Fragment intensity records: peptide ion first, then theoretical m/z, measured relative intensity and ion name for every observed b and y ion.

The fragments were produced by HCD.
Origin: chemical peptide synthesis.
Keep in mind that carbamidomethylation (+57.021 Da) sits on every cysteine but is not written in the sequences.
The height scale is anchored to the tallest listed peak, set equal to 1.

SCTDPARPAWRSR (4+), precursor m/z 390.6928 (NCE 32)
BEGIN PEAKS
175.119: 0.03 "y1",
248.070: 0.03 "b2",
262.151: 0.01 "y2",
366.209: 1.00 "y9(3+)",
386.714: 0.06 "y6(2+)",
404.551: 0.04 "y10(3+)",
438.234: 0.18 "y11(3+)",
491.577: 0.08 "y12(3+)",
548.810: 0.15 "y9(2+)",
606.323: 0.02 "y10(2+)",
772.421: 0.01 "y6"
END PEAKS

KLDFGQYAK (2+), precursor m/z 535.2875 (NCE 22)
BEGIN PEAKS
147.113: 0.30 "y1",
218.150: 0.12 "y2",
242.186: 0.30 "b2",
357.213: 0.41 "b3",
381.213: 0.08 "y3",
426.716: 0.03 "b7(2+)",
462.235: 0.05 "b8(2+)",
471.240: 0.03 "y8(2+)",
504.282: 0.06 "b4",
561.303: 0.02 "b5",
566.293: 0.17 "y5",
689.362: 0.08 "b6",
713.362: 0.47 "y6",
828.389: 0.94 "y7",
852.425: 0.12 "b7",
923.462: 0.29 "b8",
941.473: 1.00 "y8"
END PEAKS

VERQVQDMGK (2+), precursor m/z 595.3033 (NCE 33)
BEGIN PEAKS
147.113: 0.31 "y1",
204.134: 0.55 "y2",
229.118: 0.04 "b2",
335.175: 0.53 "y3",
385.219: 0.07 "b3",
428.220: 0.14 "b7(2+)",
450.202: 0.14 "y4",
481.248: 0.11 "y8(2+)",
513.278: 0.04 "b4",
578.260: 0.11 "y5",
612.346: 0.14 "b5",
740.405: 0.19 "b6",
805.387: 0.05 "y7",
855.432: 1.00 "b7",
986.472: 0.33 "b8",
1043.494: 0.30 "b9"
END PEAKS

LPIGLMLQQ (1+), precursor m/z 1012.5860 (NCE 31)
BEGIN PEAKS
147.076: 0.05 "y1",
211.144: 0.25 "b2",
275.135: 0.17 "y2",
324.228: 0.09 "b3",
381.250: 0.70 "b4",
388.219: 0.08 "y3",
494.334: 0.42 "b5",
625.374: 1.00 "b6",
738.458: 0.30 "b7",
866.517: 0.29 "b8",
899.502: 0.11 "y8"
END PEAKS

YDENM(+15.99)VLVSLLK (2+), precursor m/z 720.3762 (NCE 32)
BEGIN PEAKS
147.113: 0.35 "y1",
260.197: 0.41 "y2",
279.098: 0.72 "b2",
373.281: 0.17 "y3",
408.140: 0.15 "b3",
459.788: 0.02 "y8(2+)",
460.313: 1.00 "y4",
516.810: 0.05 "y9(2+)",
522.183: 0.09 "b4",
559.381: 0.58 "y5",
581.331: 0.01 "y10(2+)",
669.218: 0.12 "b5",
672.465: 0.92 "y6",
768.287: 0.05 "b6",
771.534: 0.55 "y7",
881.371: 0.03 "b7",
918.569: 0.19 "y8",
1032.612: 0.17 "y9",
1161.655: 0.12 "y10",
1276.682: 0.11 "y11"
END PEAKS

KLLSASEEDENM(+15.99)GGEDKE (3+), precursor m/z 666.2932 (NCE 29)
BEGIN PEAKS
148.060: 0.37 "y1",
242.186: 0.10 "b2",
276.155: 0.26 "y2",
355.270: 0.27 "b3",
391.182: 0.24 "y3",
442.302: 0.11 "b4",
448.177: 0.11 "y8(2+)",
513.340: 0.30 "b5",
520.225: 0.10 "y4",
551.767: 0.05 "b10(2+)",
577.246: 0.29 "y5",
600.372: 0.17 "b6",
608.788: 0.07 "b11(2+)",
634.268: 1.00 "y6",
682.306: 0.18 "b12(2+)",
729.414: 0.30 "b7",
781.303: 0.23 "y7",
858.457: 0.21 "b8",
895.346: 0.20 "y8",
934.889: 0.04 "y17(2+)",
973.484: 0.32 "b9",
1024.389: 0.04 "y9",
1102.526: 0.18 "b10",
1139.416: 0.07 "y10",
1216.569: 0.11 "b11",
1268.458: 0.03 "y11"
END PEAKS

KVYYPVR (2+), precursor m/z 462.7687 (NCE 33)
BEGIN PEAKS
175.119: 0.13 "y1",
228.171: 0.04 "b2",
371.240: 0.17 "y3",
391.234: 0.02 "b3",
534.303: 0.20 "y4",
697.367: 1.00 "y5",
796.435: 0.48 "y6"
END PEAKS

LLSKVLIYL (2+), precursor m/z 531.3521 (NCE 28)
BEGIN PEAKS
132.102: 0.48 "y1",
227.175: 0.31 "b2",
295.165: 1.00 "y2",
314.207: 0.02 "b3",
327.731: 0.01 "b6(2+)",
384.273: 0.03 "b7(2+)",
408.249: 0.03 "y3",
442.302: 0.05 "b4",
465.805: 0.01 "b8(2+)",
521.333: 0.02 "y4",
541.371: 0.47 "b5",
654.455: 0.47 "b6",
748.497: 0.03 "y6",
767.539: 1.00 "b7",
835.529: 0.58 "y7",
930.602: 0.30 "b8",
948.613: 0.09 "y8"
END PEAKS

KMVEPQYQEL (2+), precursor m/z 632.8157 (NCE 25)
BEGIN PEAKS
132.102: 0.42 "y1",
260.143: 0.07 "b2",
261.145: 0.15 "y2",
359.211: 0.25 "b3",
389.203: 0.11 "y3",
438.718: 0.11 "b7(2+)",
488.254: 1.00 "b4",
502.747: 0.24 "b8(2+)",
552.266: 0.09 "y4",
713.365: 0.75 "b6",
777.378: 0.82 "y6",
876.428: 0.47 "b7",
906.420: 0.15 "y7",
1004.487: 0.73 "b8",
1005.489: 0.24 "y8",
1133.530: 0.22 "b9"
END PEAKS

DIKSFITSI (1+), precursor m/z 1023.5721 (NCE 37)
BEGIN PEAKS
132.102: 0.04 "y1",
219.134: 0.12 "y2",
229.118: 0.25 "b2",
320.182: 0.06 "y3",
357.213: 0.43 "b3",
444.245: 1.00 "b4",
591.314: 0.40 "b5",
704.398: 0.07 "b6",
795.461: 0.07 "y7"
END PEAKS

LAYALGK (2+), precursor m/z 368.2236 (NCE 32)
BEGIN PEAKS
147.113: 0.22 "y1",
185.128: 0.32 "b2",
204.134: 1.00 "y2",
276.163: 0.02 "y5(2+)",
317.218: 0.78 "y3",
348.192: 0.08 "b3",
388.255: 0.50 "y4",
419.229: 0.03 "b4",
551.319: 0.54 "y5",
622.356: 0.42 "y6"
END PEAKS